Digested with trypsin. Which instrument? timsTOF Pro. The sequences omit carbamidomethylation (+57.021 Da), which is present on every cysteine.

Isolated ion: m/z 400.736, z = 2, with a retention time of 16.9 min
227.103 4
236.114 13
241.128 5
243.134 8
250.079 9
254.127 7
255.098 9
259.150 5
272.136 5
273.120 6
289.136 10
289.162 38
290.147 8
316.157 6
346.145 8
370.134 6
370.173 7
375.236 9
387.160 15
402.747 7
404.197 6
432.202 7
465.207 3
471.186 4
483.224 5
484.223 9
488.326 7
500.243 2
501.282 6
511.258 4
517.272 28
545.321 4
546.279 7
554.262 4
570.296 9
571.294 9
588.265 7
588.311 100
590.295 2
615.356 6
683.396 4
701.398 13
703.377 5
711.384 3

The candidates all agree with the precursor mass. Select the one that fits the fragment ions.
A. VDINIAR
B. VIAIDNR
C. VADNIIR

Choose B, VIAIDNR. b and y ions with a match: 1 for A, 4 for B and 1 for C.

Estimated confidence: 99%
Ions assigned: 272.14 -> y2-NH3 | 289.16 -> y2 | 387.16 -> y3-NH3 | 500.24 -> y4-NH3 | 517.27 -> y4 | 570.30 -> y5-H2O | 571.29 -> y5-NH3 | 588.31 -> y5 | 683.40 -> y6-H2O | 701.40 -> y6